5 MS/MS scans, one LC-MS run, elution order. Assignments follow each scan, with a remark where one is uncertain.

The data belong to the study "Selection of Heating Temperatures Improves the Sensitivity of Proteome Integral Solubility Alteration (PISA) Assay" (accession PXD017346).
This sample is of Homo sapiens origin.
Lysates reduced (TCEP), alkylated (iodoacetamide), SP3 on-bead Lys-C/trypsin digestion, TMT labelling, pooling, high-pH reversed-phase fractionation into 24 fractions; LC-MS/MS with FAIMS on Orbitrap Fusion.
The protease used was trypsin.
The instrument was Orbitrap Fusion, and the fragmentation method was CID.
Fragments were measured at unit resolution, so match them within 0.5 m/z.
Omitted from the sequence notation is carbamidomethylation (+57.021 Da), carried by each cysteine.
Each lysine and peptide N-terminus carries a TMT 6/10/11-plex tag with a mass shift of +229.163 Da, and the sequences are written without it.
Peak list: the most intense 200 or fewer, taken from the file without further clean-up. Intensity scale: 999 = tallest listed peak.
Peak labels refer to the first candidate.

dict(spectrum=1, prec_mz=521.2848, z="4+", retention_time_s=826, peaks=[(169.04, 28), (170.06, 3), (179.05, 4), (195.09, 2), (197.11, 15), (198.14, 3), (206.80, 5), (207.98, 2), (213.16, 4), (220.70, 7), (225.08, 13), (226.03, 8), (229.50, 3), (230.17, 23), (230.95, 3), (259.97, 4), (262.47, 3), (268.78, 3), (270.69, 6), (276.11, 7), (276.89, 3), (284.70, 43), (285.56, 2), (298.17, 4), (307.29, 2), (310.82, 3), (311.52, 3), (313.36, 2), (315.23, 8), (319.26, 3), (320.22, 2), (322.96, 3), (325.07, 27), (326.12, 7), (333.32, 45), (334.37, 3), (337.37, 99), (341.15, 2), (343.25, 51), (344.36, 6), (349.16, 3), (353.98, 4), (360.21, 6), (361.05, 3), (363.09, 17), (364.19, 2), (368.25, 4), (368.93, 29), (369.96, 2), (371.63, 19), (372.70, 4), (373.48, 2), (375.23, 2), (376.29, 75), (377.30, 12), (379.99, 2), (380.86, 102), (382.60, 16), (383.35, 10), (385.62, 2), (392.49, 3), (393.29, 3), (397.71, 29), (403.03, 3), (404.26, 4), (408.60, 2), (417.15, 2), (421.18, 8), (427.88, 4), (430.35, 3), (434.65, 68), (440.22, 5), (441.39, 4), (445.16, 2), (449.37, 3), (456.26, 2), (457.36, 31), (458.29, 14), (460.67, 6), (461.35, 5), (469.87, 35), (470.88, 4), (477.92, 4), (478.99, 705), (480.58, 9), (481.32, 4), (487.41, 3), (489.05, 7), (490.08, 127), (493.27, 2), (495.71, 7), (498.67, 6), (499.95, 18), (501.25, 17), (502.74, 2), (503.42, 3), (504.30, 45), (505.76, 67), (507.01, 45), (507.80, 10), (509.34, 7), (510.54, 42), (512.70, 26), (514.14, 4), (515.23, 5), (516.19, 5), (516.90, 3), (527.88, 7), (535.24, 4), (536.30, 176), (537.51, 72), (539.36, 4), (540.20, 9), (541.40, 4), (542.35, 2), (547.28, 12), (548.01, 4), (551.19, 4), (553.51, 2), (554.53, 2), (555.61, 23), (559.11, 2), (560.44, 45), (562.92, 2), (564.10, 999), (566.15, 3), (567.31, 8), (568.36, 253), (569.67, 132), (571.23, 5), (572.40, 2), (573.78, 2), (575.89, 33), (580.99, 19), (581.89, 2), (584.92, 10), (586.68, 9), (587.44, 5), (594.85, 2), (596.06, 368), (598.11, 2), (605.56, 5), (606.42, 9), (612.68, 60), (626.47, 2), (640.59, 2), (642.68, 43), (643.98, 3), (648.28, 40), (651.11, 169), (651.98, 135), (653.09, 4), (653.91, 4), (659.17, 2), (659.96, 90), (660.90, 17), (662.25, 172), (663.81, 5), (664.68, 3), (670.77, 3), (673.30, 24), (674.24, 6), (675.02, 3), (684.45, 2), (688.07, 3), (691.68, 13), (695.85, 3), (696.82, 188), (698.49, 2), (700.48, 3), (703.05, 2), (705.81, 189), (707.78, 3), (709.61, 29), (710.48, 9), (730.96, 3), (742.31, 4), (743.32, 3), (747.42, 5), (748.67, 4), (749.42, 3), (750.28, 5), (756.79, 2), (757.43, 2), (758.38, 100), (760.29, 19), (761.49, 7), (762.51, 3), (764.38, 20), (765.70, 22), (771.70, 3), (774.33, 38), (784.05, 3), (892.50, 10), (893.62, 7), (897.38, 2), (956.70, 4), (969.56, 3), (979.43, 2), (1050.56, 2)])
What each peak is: 376.29 [y1] | 536.30 [y2] | 673.30 [y3] | 337.37 [y3++] | 380.86 [y4++] | 478.99 [y6++] | 596.06 [y8++] | 659.96 [y9++] | 709.61 [y10++] | 758.38 [y11++] | 343.25 [b1] | 568.36 [b3] | 764.38 [b5] | 564.10 [b8++] | 662.25 [b10++] | 705.81 [b11++] | 651.11 [y9-H2O++] | 696.82 [b11-H2O++ or b11-NH3++] | 377.30 [y1 iso1] | 674.24 [y3 iso1]
Call: LPQPVQPDPVSHCK plus a sodium ion in place of a proton (+21.982 Da), site not determined
Estimated probability: 90%
Runners-up: none in contention

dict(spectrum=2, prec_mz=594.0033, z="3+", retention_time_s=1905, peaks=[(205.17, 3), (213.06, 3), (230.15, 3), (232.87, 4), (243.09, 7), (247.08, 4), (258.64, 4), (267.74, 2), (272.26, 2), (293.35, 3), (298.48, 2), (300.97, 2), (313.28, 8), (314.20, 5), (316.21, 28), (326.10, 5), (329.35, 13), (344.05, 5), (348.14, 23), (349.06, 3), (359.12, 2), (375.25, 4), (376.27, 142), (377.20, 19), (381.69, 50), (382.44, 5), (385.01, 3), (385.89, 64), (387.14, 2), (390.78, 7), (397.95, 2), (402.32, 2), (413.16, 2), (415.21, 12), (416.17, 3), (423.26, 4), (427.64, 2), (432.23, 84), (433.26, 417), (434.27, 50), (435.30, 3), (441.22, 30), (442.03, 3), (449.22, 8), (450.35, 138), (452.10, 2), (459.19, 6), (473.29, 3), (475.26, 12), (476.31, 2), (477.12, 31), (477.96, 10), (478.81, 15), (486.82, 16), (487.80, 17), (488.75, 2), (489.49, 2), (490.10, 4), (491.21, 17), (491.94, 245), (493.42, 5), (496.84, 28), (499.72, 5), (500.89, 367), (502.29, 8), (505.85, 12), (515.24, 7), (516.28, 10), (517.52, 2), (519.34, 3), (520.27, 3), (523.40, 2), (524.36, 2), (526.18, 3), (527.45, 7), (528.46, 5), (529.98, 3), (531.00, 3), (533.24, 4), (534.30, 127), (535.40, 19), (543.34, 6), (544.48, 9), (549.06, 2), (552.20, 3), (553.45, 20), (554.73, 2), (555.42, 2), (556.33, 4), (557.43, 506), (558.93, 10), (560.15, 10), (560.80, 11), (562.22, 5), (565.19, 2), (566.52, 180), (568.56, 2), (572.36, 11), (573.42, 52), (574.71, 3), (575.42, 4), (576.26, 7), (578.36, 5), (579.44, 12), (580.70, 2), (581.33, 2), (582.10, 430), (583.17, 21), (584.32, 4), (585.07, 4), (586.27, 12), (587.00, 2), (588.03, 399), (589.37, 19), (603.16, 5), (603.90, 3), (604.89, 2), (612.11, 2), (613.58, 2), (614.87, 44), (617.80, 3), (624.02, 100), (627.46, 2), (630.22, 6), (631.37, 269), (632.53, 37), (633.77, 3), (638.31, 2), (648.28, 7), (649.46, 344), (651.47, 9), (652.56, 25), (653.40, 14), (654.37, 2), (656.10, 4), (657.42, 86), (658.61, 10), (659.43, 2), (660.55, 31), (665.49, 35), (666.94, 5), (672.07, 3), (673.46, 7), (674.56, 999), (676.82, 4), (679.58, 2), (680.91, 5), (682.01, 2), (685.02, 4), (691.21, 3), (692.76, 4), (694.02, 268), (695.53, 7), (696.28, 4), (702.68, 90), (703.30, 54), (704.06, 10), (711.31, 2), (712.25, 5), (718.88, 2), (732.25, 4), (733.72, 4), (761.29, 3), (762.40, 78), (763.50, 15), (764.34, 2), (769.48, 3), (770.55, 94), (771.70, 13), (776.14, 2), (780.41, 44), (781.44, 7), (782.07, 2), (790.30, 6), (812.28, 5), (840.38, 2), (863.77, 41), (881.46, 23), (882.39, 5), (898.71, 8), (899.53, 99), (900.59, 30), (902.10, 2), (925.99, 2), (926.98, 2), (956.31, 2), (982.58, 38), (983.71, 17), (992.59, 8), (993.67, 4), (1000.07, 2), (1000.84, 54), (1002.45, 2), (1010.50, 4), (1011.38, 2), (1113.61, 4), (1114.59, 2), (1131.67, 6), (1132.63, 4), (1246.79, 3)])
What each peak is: 376.27 [y1] | 433.26 [y2] | 534.30 [y3] | 649.46 [y4] | 780.41 [y5] | 881.46 [y6] | 657.42 [b5] | 770.55 [b6] | 385.89 [b6++] | 899.53 [b7] | 450.35 [b7++] | 500.89 [b8++] | 566.52 [b9++] | 624.02 [b10++] | 674.56 [b11++] | 702.68 [b12++] | 631.37 [y4-H2O] | 762.40 [y5-H2O] | 432.23 [y6-H2O++] | 496.84 [y7-H2O++] | 982.58 [b8-H2O] | 491.94 [b8-H2O++] | 557.43 [b9-H2O++] | 614.87 [b10-H2O++] | 665.49 [b11-H2O++] | 694.02 [b12-H2O++] | 588.03 [precursor-H2O+++] | 377.20 [y1 iso1] | 434.27 [y2 iso1] | 535.40 [y3 iso1] | 632.53 [y4-H2O iso1] | 658.61 [b5 iso1] | 763.50 [y5-H2O iso1] | 771.70 [b6 iso1] | 781.44 [y5 iso1] | 882.39 [y6 iso1] | 900.59 [b7 iso1] | 983.71 [b8-H2O iso1]
Call: ATLAALETMDTGK
Estimated probability: 99%
Runners-up: none in contention
Residues whose order the peaks leave open: A1-A5

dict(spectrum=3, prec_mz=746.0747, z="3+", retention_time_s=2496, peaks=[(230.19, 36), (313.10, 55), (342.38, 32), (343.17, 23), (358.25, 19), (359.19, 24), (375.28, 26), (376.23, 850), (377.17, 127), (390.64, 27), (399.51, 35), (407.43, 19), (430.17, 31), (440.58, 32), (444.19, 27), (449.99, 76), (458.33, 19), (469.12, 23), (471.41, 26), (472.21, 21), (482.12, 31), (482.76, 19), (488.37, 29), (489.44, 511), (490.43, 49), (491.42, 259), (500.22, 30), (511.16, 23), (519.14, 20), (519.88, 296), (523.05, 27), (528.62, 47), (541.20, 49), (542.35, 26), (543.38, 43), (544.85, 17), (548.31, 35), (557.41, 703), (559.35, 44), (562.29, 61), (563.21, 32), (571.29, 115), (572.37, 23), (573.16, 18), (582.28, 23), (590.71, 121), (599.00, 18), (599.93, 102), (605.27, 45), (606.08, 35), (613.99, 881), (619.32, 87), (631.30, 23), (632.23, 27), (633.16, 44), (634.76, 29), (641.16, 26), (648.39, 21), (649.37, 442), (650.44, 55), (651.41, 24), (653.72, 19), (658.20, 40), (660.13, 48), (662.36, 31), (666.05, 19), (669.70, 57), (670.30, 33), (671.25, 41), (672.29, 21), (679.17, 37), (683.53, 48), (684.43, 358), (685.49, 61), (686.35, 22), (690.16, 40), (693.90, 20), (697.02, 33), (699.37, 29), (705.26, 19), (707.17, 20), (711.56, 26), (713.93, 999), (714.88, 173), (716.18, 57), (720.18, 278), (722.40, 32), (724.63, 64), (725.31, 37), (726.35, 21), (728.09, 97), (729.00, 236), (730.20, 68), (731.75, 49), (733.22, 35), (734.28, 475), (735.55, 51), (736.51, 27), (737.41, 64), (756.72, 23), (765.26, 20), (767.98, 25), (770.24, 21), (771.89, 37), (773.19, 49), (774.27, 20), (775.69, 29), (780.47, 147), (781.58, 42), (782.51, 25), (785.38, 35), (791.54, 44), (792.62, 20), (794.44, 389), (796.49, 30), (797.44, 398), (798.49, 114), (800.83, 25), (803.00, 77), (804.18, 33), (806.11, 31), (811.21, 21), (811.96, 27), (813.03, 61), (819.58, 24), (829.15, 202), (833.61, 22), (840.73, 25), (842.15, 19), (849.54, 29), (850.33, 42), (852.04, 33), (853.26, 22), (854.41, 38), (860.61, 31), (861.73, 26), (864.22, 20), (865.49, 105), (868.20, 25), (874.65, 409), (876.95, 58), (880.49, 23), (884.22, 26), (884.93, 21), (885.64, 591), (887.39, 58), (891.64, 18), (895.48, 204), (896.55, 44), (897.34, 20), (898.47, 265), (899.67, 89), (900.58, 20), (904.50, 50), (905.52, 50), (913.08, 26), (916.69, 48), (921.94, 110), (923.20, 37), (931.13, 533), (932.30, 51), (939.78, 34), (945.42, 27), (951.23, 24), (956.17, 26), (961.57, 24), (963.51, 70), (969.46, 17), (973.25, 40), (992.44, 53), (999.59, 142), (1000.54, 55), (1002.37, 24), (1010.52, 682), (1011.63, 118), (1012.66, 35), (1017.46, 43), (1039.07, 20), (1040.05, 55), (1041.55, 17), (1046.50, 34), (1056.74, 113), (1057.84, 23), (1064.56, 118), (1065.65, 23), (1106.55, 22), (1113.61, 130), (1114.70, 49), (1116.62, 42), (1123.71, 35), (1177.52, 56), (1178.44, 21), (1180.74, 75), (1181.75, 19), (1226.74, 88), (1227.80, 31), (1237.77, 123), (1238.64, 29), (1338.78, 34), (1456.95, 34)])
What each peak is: 376.23 [y1] | 489.44 [y2] | 649.37 [y3] | 895.48 [y5] | 1010.52 [y6] | 590.71 [y8++] | 619.32 [y9++] | 571.29 [b4] | 684.43 [b5] | 797.44 [b6] | 898.47 [b7] | 999.59 [b8] | 1056.74 [b9] | 1113.61 [b10] | 557.41 [b10++] | 1226.74 [b11] | 613.99 [b11++] | 729.00 [b13++] | 794.44 [b14++] | 874.65 [b15++] | 931.13 [b16++] | 491.42 [b8-H2O++] | 519.88 [b9-H2O++] | 865.49 [b15-H2O++] | 921.94 [b16-H2O++] | 720.18 [y11++ or b13-H2O++] | 780.47 [y4 or b6-NH3] | 377.17 [y1 iso1] | 490.43 [y2 iso1] | 572.37 [b4 iso1] | 650.44 [y3 iso1] | 685.49 [b5 iso1] | 798.49 [b6 iso1] | 896.55 [y5 iso1] | 899.67 [b7 iso1] | 1000.54 [b8 iso1] | 1011.63 [y6 iso1] | 1057.84 [b9 iso1] | 1114.70 [b10 iso1] | 1227.80 [b11 iso1]
Call: GANVILTTGGIDDMCLK
Estimated probability: 99%
Runners-up: none in contention
Residues whose order the peaks leave open: G1-V4

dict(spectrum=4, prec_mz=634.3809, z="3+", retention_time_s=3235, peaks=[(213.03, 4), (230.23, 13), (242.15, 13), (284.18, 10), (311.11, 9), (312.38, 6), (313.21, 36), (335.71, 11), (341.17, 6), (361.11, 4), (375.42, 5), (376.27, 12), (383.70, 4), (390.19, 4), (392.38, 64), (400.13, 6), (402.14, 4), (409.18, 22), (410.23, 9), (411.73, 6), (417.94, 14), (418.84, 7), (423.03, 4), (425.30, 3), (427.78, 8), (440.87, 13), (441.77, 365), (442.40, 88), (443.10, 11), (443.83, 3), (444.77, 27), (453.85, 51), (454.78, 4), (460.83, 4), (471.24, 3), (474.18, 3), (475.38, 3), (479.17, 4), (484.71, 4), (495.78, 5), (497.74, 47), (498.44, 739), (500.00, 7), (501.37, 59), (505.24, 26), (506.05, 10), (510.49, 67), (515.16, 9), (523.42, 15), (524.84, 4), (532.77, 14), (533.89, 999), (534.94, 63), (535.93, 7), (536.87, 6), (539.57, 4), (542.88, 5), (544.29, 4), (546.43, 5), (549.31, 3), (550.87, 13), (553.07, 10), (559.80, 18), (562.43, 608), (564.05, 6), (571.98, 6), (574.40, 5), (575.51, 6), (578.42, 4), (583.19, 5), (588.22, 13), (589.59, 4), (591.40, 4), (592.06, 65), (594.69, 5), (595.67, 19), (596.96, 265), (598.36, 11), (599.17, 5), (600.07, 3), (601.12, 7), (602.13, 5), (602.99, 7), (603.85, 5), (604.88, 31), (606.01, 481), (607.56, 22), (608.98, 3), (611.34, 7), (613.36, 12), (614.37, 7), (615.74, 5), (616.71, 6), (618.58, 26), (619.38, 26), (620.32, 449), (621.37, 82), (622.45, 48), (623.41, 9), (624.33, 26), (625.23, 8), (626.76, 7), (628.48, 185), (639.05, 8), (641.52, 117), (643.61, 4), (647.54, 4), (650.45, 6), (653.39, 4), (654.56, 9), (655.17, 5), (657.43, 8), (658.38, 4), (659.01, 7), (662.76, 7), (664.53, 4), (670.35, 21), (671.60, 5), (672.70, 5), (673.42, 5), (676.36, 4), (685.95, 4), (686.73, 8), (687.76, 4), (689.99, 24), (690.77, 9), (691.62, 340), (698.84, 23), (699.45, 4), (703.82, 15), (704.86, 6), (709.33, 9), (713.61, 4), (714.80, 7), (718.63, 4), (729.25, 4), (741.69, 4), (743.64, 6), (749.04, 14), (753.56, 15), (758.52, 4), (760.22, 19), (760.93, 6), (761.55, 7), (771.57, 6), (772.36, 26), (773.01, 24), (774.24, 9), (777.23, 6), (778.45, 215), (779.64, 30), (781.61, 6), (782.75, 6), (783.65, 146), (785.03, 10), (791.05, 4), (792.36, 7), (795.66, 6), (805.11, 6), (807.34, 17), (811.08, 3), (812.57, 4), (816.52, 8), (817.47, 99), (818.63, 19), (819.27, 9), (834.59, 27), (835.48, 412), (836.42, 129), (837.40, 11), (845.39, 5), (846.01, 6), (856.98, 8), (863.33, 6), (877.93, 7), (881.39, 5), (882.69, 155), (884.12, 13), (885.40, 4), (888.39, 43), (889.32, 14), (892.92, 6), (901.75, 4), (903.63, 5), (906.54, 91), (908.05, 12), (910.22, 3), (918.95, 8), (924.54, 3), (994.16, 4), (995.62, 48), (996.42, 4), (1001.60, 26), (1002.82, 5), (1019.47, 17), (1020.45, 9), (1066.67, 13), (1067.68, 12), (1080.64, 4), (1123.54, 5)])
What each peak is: 620.32 [y3] | 691.62 [y4] | 778.45 [y5] | 835.48 [y6] | 906.54 [y7] | 453.85 [y7++] | 510.49 [y8++] | 670.35 [b5] | 783.65 [b6] | 882.69 [b7] | 441.77 [b7++] | 995.62 [b8] | 498.44 [b8++] | 533.89 [b9++] | 562.43 [b10++] | 606.01 [b11++] | 641.52 [b12++] | 689.99 [b13++] | 817.47 [y6-H2O] | 444.77 [y7-H2O++] | 1001.60 [y8-H2O] | 501.37 [y8-H2O++] | 607.56 [y10-H2O++] | 596.96 [b11-H2O++] | 628.48 [precursor-H2O+++] | 621.37 [y3 iso1] | 779.64 [y5 iso1] | 818.63 [y6-H2O iso1] | 836.42 [y6 iso1] | 996.42 [b8 iso1]
Call: VNVAGLVLAGSAD(-h2o)FK
Estimated probability: 90%
Runners-up: none in contention
Residues whose order the peaks leave open: V1-G5, F14-K15

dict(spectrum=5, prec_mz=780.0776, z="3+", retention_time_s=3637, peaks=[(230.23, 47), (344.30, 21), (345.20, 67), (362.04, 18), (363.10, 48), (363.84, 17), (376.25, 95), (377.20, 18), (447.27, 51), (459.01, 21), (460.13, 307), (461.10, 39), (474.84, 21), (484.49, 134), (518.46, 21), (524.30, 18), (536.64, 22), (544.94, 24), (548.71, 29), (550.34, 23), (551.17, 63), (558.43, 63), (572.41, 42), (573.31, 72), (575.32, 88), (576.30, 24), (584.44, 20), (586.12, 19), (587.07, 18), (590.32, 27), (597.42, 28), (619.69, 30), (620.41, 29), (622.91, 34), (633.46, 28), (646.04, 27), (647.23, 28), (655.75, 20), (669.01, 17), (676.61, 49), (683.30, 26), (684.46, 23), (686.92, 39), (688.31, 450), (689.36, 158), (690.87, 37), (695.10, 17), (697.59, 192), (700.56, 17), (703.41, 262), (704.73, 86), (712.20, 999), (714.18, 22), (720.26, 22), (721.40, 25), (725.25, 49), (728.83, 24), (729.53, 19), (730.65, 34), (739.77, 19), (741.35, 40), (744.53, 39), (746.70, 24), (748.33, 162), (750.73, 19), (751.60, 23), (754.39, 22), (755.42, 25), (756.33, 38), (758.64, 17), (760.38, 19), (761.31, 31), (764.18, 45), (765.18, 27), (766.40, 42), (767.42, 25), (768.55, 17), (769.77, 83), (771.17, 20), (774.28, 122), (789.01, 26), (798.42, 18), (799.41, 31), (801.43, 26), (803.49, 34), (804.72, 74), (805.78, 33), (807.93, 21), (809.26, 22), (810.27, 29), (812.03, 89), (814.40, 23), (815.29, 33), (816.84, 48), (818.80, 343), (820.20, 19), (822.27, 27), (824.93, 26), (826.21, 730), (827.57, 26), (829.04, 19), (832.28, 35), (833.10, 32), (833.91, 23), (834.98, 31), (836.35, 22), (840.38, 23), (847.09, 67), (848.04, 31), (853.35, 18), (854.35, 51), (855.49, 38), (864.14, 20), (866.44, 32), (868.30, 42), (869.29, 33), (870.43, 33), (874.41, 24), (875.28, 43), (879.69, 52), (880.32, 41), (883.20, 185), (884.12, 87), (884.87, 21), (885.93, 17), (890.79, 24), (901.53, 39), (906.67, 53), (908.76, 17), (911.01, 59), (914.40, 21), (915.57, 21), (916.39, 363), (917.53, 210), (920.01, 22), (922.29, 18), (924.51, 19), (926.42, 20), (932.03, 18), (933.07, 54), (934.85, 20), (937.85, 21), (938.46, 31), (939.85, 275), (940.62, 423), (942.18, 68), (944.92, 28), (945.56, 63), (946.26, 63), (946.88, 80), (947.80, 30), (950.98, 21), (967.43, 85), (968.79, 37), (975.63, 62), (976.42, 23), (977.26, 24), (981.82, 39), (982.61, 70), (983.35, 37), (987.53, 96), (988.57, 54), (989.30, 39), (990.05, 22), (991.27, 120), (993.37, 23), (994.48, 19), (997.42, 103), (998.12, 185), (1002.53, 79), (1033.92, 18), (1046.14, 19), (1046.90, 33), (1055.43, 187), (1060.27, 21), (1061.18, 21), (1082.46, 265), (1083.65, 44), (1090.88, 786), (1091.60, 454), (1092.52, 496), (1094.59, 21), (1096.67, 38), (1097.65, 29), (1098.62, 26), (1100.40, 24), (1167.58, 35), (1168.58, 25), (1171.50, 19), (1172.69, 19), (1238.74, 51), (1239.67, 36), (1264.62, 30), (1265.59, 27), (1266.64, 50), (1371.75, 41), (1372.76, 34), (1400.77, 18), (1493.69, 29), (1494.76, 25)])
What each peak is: nothing assigned
Call: not identified